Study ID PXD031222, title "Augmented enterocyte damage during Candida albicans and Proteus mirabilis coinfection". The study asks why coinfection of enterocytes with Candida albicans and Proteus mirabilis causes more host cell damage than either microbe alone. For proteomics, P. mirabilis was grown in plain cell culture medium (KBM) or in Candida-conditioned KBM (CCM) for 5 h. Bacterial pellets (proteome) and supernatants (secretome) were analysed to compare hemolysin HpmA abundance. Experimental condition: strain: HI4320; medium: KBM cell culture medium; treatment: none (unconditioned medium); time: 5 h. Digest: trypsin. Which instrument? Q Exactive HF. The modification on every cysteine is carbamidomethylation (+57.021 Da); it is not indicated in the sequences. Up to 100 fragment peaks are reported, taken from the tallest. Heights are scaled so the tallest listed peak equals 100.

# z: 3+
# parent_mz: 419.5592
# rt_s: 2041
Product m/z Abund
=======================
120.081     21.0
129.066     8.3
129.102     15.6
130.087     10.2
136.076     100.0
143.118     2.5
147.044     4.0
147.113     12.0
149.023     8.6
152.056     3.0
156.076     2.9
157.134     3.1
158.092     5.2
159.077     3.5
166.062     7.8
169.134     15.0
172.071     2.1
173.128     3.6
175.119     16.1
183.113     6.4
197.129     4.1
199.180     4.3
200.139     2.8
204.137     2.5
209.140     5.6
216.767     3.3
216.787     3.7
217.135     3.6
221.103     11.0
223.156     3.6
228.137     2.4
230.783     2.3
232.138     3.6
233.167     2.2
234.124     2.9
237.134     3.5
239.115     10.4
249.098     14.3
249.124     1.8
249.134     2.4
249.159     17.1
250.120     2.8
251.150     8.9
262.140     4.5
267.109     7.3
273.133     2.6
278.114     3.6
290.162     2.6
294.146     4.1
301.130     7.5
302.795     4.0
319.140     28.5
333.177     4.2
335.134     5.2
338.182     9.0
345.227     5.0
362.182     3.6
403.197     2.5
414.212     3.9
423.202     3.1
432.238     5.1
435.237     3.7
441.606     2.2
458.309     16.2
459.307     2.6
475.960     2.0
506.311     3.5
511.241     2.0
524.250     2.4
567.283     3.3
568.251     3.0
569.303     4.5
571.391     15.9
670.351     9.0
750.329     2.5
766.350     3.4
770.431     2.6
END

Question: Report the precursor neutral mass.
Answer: 1255.656 Da. Working: subtract the proton mass 1.00728 from the m/z, then multiply by 3.

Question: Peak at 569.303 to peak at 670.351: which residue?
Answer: Observed 101.048, residue mass 101.048, matched to threonine (T).

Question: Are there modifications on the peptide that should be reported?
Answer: Modifications to report: none.

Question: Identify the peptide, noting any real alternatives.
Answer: YLNPVTHVADK - 99%

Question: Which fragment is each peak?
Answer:
  129.10 y1-H2O+
  130.09 y1-NH3+
  136.08 imm Y
  147.11 y1+
  249.16 a2+
  262.14 y2+
  333.18 y3+
  338.18 int(VTH)
  435.24 int(PVTH)
  569.30 y5+
  670.35 y6+

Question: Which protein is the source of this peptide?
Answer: Oxidoreductase, Fe-S subunit (PMI0067, B4EU04, Proteus mirabilis), residues 141 to 151.

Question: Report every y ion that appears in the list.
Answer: y1, y2, y3, y5 and y6.